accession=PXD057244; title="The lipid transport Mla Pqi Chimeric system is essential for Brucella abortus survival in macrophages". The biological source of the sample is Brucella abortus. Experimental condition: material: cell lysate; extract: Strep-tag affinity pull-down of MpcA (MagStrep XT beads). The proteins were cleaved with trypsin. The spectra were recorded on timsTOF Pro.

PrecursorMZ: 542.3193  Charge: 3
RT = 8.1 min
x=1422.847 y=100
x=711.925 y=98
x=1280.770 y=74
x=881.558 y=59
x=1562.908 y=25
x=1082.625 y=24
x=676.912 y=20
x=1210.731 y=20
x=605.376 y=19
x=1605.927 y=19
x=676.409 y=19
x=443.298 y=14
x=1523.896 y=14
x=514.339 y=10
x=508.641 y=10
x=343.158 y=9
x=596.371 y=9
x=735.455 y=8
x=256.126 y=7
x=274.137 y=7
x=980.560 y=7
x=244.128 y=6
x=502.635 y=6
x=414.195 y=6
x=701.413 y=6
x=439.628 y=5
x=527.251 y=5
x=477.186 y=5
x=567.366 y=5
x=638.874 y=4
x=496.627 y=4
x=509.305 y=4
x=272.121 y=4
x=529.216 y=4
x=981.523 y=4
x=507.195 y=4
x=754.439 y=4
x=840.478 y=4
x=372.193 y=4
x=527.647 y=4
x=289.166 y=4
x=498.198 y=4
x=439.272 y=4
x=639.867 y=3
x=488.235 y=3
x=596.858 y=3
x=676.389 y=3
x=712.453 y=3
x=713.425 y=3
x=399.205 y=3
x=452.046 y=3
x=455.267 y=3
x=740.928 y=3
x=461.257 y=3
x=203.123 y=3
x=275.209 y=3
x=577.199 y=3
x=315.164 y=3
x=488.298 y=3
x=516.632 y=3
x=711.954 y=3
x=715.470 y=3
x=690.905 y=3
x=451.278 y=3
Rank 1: TTAAAEAKPAAKAPAKK (99%)
Mass error: +3.2 ppm | Observed mass: 1623.936 Da
What each peak is:
internal TAA: 244.128
b3-H2O: 256.126
b3: 274.137
y2: 275.209
y4: 443.298
y14+++: 451.278
y16+++: 508.641
y5: 514.339
b6-H2O: 527.251
y12-H2O++: 596.371
y12-NH3++: 596.858
y12++: 605.376
y14++: 676.409
y14++ iso1: 676.912
y15++: 711.925
y9: 881.558
y13: 1280.770
y15: 1422.847
y16: 1523.896